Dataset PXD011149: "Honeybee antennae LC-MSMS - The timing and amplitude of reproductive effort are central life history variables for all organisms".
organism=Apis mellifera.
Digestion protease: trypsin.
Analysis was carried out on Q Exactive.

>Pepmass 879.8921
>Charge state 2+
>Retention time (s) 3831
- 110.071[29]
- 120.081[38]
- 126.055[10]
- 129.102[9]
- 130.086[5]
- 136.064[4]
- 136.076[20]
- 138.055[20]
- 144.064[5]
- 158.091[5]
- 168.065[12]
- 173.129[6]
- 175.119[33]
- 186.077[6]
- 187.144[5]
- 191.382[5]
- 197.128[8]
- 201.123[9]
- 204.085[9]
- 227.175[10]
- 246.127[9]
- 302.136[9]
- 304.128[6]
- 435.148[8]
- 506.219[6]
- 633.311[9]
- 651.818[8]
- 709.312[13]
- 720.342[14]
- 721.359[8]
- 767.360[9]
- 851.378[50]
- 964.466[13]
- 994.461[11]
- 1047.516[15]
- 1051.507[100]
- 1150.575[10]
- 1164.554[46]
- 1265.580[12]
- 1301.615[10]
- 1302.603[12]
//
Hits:
1) SSFGDDVSLMSNVNMR (99%)
Theoretical neutral mass: 1757.7713 Da | Share of listed intensity explained: 51% | Bond coverage: 8 of 15 | Species: Apis mellifera
Peak annotations: y9 = 1051.51, y7 = 851.38, immonium F = 120.08, y1 = 175.12, y6 = 720.34, y8 = 964.47, y11 = 1265.58, y10 = 1150.58, DVS internal = 302.14, SL internal = 201.12, y5 = 633.31, FGDD internal = 435.15, SL-CO internal = 173.13, b3-H2O = 304.13, y1-NH3 = 158.09